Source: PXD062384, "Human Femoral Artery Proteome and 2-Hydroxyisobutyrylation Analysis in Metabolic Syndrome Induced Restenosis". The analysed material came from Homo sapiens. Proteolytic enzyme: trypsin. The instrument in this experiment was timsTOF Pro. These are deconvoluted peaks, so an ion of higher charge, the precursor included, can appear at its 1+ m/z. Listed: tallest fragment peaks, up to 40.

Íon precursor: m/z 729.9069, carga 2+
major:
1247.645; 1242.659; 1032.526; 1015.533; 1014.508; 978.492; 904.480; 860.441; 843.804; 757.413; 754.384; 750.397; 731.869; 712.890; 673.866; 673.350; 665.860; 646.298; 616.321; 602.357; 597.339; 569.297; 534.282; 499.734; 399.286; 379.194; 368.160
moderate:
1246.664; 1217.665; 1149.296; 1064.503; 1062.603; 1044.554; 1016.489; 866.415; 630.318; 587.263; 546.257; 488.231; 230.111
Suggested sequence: LVLTQEQLHQLH (moderate)
Ion assignments: 534.282 y4, 1032.526 y8, 1246.664 y10, 1062.603 b9